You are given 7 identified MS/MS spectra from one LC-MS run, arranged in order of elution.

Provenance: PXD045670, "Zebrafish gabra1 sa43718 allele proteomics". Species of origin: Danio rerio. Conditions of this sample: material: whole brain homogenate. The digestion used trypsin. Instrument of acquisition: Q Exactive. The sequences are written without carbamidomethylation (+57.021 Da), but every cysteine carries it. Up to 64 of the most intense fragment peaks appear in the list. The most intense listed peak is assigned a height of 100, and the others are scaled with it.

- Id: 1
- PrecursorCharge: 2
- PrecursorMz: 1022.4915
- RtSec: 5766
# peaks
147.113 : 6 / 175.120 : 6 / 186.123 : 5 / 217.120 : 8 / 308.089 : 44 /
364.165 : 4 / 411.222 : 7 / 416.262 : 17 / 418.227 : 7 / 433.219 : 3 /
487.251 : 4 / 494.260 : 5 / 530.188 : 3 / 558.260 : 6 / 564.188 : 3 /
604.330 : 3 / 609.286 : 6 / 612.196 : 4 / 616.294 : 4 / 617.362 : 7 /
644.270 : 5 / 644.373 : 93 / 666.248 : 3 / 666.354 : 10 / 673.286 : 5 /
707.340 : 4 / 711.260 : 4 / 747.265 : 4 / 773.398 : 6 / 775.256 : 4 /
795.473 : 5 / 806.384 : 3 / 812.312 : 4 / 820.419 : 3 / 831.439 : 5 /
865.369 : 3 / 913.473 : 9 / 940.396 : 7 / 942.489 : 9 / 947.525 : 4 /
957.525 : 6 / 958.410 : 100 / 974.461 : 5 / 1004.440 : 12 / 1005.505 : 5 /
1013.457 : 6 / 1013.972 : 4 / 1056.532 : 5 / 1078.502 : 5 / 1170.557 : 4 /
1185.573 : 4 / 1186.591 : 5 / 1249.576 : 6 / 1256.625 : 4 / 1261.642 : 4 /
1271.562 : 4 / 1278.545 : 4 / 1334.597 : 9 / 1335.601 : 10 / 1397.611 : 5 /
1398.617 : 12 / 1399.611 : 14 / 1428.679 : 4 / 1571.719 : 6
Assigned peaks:
| m/z | ion |
|---|---|
| 147.113 | y1 +K |
| 418.227 | y4 +SPS |
| 942.489 | y10 |
| 1056.532 | y11 +N |
| 1185.573 | y12 +E |
| 1256.625 | y13 +A |
| 487.251 | b5 |
| 616.294 | b6 +E |
| 217.120 | y2-NH3 |
| 1013.972 | precursor-NH3++ |
Possible sequences:
1. TAGKEETAAENPGEAAVSPSK, 90%
Modified residues: none
Elemental formula: C84H138N24O35
Intensity explained: 9%
Protein match: Myristoylated alanine-rich C-kinase substrate (marcksa, G4XPM4)
Neutral mass: 2042.968 Da
Order taken from the database: T1-E5, T7-A8, P12-V17, S18-S20

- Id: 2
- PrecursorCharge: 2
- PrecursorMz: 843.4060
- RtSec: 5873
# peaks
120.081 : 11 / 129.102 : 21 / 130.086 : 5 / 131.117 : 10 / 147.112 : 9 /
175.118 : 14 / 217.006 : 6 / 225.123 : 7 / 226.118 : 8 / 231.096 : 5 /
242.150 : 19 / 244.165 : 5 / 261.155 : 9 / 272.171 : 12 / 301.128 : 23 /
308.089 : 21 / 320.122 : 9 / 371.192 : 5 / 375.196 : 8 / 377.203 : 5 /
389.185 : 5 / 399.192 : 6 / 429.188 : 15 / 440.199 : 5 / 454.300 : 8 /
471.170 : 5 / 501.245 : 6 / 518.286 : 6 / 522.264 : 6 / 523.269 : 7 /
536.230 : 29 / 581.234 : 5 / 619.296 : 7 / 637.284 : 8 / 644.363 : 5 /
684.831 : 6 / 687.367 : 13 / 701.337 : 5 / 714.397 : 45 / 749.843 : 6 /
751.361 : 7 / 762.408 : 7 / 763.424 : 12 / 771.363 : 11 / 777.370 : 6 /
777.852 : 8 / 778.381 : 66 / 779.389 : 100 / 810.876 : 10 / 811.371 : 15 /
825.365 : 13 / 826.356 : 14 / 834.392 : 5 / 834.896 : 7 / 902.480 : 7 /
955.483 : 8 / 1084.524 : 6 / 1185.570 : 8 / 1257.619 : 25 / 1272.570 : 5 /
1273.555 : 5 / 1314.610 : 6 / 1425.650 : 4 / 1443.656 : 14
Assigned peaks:
| m/z | ion |
|---|---|
| 147.112 | y1 +K |
| 377.203 | y3 +TE |
| 771.363 | y6 +HQE |
| 955.483 | y8 +LA |
| 1084.524 | y9 +E |
| 1185.570 | y10 +T |
| 1314.610 | y11 +E |
| 1443.656 | y12 +E |
| 242.150 | b2 +IQ |
| 371.192 | b3 +E |
| 129.102 | y1-H2O |
| 130.086 | y1-NH3 |
| 825.365 | y7-NH3 |
| 1425.650 | y12-H2O |
| 777.852 | y13-NH3++ |
| 225.123 | b2-NH3 |
| 834.392 | precursor-NH3++ |
| 834.896 | precursor-NH3++ isotope |
Possible sequences:
1. IQEETELAHQETEK with an M+1 precursor, 90%
Modified residues: none
Elemental formula: C70H113N19O29
Intensity explained: 21%
Neutral mass: 1684.797 Da (M+1 peak)
Order taken from the database: I1-Q2, L7-A8, H9-E11, T12-E13

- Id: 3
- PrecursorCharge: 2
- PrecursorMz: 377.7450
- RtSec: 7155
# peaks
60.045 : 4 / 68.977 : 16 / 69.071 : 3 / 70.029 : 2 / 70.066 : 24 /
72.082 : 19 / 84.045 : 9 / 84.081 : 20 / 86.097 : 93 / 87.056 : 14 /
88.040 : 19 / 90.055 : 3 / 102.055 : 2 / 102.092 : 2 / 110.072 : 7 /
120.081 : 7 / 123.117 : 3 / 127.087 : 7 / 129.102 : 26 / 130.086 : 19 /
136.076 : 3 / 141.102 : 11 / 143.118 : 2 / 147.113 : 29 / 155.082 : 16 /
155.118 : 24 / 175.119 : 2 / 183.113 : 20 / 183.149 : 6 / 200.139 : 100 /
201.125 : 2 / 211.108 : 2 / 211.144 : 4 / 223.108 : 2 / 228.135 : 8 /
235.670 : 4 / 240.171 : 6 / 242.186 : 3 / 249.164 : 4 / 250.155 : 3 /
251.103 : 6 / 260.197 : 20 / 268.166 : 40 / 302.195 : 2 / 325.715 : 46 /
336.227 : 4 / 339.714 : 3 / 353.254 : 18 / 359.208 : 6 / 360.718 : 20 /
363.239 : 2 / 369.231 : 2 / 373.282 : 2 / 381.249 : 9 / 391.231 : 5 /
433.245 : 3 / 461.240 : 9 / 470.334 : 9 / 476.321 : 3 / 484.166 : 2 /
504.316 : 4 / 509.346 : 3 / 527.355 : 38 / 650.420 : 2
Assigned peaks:
| m/z | ion |
|---|---|
| 147.113 | y1 +K |
| 260.197 | y2 +I |
| 373.282 | y3 +L |
| 470.334 | y4 +P |
| 235.670 | y4++ |
| 527.355 | y5 +G |
| 228.135 | b2 +NI |
| 129.102 | y1-H2O |
| 130.086 | y1-NH3 |
| 242.186 | y2-H2O |
| 211.108 | b2-NH3 |
| 87.056 | a1 |
| 200.139 | a2 |
| 369.231 | precursor-NH3++ |
| 127.087 | internal GP-CO |
| 155.082 | internal GP |
| 183.149 | internal PL-CO |
| 211.144 | internal PL |
| 268.166 | internal IGP |
| 381.249 | internal IGPL |
| 70.066 | imm(P) |
| 84.081 | imm(K-NH3) |
| 86.097 | imm(L/I) |
Possible sequences:
1. NIGPLIK, 99%
Modified residues: none
Elemental formula: C35H63N9O9
Intensity explained: 61%
Protein match: NADH-ubiquinone oxidoreductase 75 kDa subunit, mitochondrial (ndufs1, Q5RKM2)
Neutral mass: 753.475 Da
Order taken from the database: N1-I2

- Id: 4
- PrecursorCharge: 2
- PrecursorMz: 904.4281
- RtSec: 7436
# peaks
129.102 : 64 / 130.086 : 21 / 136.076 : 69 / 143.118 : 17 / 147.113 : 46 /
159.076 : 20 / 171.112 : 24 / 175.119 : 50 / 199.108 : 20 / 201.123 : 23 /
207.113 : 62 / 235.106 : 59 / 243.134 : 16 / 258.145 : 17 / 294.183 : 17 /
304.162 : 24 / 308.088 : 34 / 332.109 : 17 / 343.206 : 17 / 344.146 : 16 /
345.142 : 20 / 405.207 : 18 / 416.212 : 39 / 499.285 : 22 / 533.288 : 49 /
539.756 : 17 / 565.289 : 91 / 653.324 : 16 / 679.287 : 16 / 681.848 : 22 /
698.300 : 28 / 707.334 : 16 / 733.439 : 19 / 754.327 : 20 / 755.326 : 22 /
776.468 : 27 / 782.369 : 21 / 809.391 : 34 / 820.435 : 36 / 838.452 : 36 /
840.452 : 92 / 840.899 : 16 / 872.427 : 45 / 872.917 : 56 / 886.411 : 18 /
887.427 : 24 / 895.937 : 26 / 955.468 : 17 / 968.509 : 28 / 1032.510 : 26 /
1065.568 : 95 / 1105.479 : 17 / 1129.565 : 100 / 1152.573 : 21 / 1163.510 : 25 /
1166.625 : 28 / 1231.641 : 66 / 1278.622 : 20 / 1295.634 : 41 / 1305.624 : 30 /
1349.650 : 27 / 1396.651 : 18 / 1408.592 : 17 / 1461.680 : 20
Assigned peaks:
| m/z | ion |
|---|---|
| 175.119 | y1 +R |
| 304.162 | y2 +E |
| 820.435 | y6 |
| 1032.510 | y8 +PD |
| 1129.565 | y9 +P |
| 565.289 | y9++ |
| 235.106 | b2 +AY |
| 679.287 | b6 |
| 968.509 | y8-CH4SO |
| 1065.568 | y9-CH4SO |
| 533.288 | y9-CH4SO++ |
| 207.113 | a2 |
| 872.427 | precursor-CH4SO++ |
| 332.109 | internal DDT |
| 344.146 | internal IDD |
| 136.076 | imm(Y) |
Possible sequences:
1. AYIDDTPPDIM(+15.99)KQER, 90%
Modified residues: oxidation on M11
Elemental formula: C77H122N20O28S
Intensity explained: 38%
Protein match: Bifunctional glutamate/proline--tRNA ligase (eprs1, A0A8M3ARK1)
Neutral mass: 1806.842 Da
Order taken from the database: A1-Y2, I3-T6, P8-D9, I10-Q13

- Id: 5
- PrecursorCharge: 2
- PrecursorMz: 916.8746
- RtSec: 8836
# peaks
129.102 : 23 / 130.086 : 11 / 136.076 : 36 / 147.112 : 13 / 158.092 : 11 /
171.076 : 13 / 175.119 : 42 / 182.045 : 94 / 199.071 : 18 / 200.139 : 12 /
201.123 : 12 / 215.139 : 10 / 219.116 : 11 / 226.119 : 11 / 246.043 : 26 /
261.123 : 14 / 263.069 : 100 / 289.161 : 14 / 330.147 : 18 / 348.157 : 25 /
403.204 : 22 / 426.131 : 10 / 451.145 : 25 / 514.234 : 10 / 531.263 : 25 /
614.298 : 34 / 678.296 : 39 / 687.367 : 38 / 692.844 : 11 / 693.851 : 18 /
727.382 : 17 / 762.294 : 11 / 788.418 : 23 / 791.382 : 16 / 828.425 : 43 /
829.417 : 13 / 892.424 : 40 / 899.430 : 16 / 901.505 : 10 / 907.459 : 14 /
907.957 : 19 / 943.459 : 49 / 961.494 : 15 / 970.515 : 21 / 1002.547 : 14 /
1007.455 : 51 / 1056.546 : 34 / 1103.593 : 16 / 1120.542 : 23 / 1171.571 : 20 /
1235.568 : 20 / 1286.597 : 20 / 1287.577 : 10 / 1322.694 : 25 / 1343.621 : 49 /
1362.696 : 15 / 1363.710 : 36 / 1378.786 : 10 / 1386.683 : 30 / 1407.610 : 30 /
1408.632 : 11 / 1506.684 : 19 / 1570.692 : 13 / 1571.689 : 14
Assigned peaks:
| m/z | ion |
|---|---|
| 175.119 | y1 +R |
| 289.161 | y2 +N |
| 403.204 | y3 +N |
| 531.263 | y4 +Q |
| 678.296 | y5 +M(+15.99) |
| 791.382 | y6 +L |
| 892.424 | y7 +T |
| 1007.455 | y8 +D |
| 1120.542 | y9 +L |
| 1235.568 | y10 +D |
| 1407.610 | y12 +GD |
| 1570.692 | y13 +Y |
| 263.069 | b2 +DM(+15.99) |
| 426.131 | b3 +Y |
| 158.092 | y1-NH3 |
| 514.234 | y4-NH3 |
| 614.298 | y5-CH4SO |
| 727.382 | y6-CH4SO |
| 828.425 | y7-CH4SO |
| 943.459 | y8-CH4SO |
| 1056.546 | y9-CH4SO |
| 1171.571 | y10-CH4SO |
| 1286.597 | y11-CH4SO |
| 1343.621 | y12-CH4SO |
| 1506.684 | y13-CH4SO |
| 199.071 | b2-CH4SO |
| 762.294 | b7-CH4SO |
| 451.145 | internal YGDD |
| 136.076 | imm(Y) |
| 1571.689 | y13 isotope |
Possible sequences:
1. DM(+15.99)YGDDLDTLM(+15.99)QNNR, 99%
Modified residues: oxidation on M2 and oxidation on M11
Elemental formula: C72H113N21O31S2
Intensity explained: 57%
Protein match: SNW domain-containing protein 1 (snw1, Q6DRP3)
Neutral mass: 1831.735 Da
Order taken from the database: D1-M2, G4-D5
Looks chimeric with: LAGNNPYTTITPQSIDK (2+, m/z 916.97): y1 147.112, y6 687.367, y7 788.418, y9 1002.547, y10 1103.593, y12 1363.710

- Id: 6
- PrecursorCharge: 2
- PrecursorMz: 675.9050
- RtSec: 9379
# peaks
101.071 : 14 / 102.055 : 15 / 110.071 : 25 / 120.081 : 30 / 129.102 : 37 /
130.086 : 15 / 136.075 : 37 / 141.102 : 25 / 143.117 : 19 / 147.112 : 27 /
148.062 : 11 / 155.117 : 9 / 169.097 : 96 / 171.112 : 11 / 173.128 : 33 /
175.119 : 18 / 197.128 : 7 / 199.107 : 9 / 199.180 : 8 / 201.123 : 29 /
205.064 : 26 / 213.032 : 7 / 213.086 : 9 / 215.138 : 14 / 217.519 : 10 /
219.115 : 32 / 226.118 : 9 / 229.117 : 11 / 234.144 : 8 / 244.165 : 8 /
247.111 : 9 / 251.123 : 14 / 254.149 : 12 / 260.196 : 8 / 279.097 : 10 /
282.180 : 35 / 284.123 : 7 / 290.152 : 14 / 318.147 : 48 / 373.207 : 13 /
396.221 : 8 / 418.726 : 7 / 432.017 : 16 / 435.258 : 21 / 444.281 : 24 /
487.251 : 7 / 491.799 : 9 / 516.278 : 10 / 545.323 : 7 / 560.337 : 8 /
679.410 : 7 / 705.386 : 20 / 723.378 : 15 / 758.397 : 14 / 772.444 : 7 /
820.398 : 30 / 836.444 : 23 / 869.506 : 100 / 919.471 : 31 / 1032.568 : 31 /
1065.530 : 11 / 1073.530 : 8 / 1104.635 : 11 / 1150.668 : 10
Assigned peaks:
| m/z | ion |
|---|---|
| 147.112 | y1 +K |
| 234.144 | y2 +S |
| 444.281 | y4 +PI |
| 545.323 | y5 +T |
| 869.506 | y9 |
| 435.258 | y9++ |
| 491.799 | y10++ +L |
| 1150.668 | y12 +PA |
| 201.123 | b2 +TV |
| 129.102 | y1-H2O |
| 130.086 | y1-NH3 |
| 173.128 | a2 |
| 282.180 | internal PAL |
Possible sequences:
1. TVPALPGGLTPISK, 99%
Modified residues: none
Elemental formula: C62H107N15O18
Intensity explained: 29%
Protein match: T-complex protein 11-like protein 1 isoform X1 (tcp11l1, A0AC58IVA0)
Neutral mass: 1349.795 Da
Order taken from the database: T1-V2, P3-A4, P6-L9, P11-I12

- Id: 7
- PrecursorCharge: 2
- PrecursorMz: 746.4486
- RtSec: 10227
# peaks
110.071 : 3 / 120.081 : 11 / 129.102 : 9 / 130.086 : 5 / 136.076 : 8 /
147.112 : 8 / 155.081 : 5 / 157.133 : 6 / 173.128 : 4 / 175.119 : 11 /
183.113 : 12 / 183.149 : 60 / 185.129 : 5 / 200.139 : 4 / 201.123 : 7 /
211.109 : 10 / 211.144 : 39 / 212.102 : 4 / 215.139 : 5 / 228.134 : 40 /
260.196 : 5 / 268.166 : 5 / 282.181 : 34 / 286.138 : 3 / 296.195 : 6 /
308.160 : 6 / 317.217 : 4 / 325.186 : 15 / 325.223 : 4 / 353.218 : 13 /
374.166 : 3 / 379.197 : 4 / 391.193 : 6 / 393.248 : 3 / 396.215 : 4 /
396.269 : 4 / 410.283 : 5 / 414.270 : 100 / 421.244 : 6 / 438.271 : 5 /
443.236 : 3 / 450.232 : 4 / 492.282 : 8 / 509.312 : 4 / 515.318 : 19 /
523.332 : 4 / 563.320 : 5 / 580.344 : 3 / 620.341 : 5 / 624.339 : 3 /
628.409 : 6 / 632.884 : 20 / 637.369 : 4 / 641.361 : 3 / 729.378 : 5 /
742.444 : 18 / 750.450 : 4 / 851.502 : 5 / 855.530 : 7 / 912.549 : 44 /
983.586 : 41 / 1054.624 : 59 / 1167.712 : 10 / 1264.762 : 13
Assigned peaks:
| m/z | ion |
|---|---|
| 147.112 | y1 +K |
| 260.196 | y2 +L |
| 317.217 | y3 +G |
| 414.270 | y4 +P |
| 515.318 | y5 +T |
| 742.444 | y7 +NL |
| 855.530 | y8 +L |
| 912.549 | y9 +G |
| 983.586 | y10 +A |
| 1054.624 | y11 +A |
| 1167.712 | y12 +L |
| 1264.762 | y13 +P |
| 632.884 | y13++ |
| 228.134 | b2 +LN |
| 325.186 | b3 +P |
| 438.271 | b4 +L |
| 509.312 | b5 +A |
| 580.344 | b6 +A |
| 637.369 | b7 +G |
| 750.450 | b8 +L |
| 129.102 | y1-H2O |
| 130.086 | y1-NH3 |
| 211.109 | b2-NH3 |
| 308.160 | b3-NH3 |
| 421.244 | b4-NH3 |
| 492.282 | b5-NH3 |
| 563.320 | b6-NH3 |
| 620.341 | b7-NH3 |
| 200.139 | a2 |
| 155.081 | internal PG |
| 157.133 | internal LA-CO |
| 183.149 | internal PL-CO |
| 185.129 | internal LA |
| 211.144 | internal PL |
| 212.102 | internal NP |
| 215.139 | internal LT |
| 268.166 | internal PGL |
| 282.181 | internal PLA |
| 353.218 | internal PLAA |
Possible sequences:
1. LNPLAAGLNLTPGLK, 99%
Modified residues: none
Elemental formula: C68H118N18O19
Intensity explained: 83%
Protein match: Serine/arginine-rich splicing factor 11 (srsf11, Q803U8)
Neutral mass: 1490.883 Da
Order taken from the database: L1-N2, N9-L10